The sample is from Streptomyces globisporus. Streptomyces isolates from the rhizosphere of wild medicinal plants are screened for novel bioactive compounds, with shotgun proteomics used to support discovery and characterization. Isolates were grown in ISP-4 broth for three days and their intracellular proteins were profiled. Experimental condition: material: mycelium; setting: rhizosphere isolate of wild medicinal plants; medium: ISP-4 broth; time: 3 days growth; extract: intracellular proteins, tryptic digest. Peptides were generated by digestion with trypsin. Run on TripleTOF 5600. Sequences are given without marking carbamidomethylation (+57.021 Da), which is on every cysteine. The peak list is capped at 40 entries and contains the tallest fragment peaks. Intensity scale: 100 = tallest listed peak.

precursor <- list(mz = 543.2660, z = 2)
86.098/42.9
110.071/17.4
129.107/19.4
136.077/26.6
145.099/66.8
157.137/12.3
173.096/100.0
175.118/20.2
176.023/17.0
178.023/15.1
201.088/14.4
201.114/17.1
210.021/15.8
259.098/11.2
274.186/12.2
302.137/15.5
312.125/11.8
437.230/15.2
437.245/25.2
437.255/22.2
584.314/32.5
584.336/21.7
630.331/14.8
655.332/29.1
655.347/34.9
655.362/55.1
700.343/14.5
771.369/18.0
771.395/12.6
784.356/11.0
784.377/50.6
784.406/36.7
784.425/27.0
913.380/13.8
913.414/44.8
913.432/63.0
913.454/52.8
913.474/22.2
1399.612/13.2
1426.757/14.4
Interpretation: TAEEAFYVR (high)
Mods: none | Formula: C49H72N12O16 | Theoretical neutral mass: 1084.5189 Da | Mass error: -1.4 ppm | Share of listed intensity explained: 32% | Bonds covered: 7 of 8 | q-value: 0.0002 | Precursor neutral mass: 1084.517 Da
Ion assignments:
86.098/42.9 <none>
110.071/17.4 <none>
129.107/19.4 <none>
136.077/26.6 <imm Y>
145.099/66.8 <a2>
157.137/12.3 <none>
173.096/100.0 <none>
175.118/20.2 <y1>
176.023/17.0 <none>
178.023/15.1 <none>
201.088/14.4 <none>
201.114/17.1 <none>
210.021/15.8 <none>
259.098/11.2 <none>
274.186/12.2 <y2>
302.137/15.5 <b3>
312.125/11.8 <none>
437.230/15.2 <none>
437.245/25.2 <none>
437.255/22.2 <y3>
584.314/32.5 <y4>
584.336/21.7 <none>
630.331/14.8 <none>
655.332/29.1 <none>
655.347/34.9 <none>
655.362/55.1 <y5>
700.343/14.5 <none>
771.369/18.0 <none>
771.395/12.6 <none>
784.356/11.0 <none>
784.377/50.6 <none>
784.406/36.7 <y6>
784.425/27.0 <none>
913.380/13.8 <none>
913.414/44.8 <none>
913.432/63.0 <y7>
913.454/52.8 <none>
913.474/22.2 <none>
1399.612/13.2 <none>
1426.757/14.4 <none>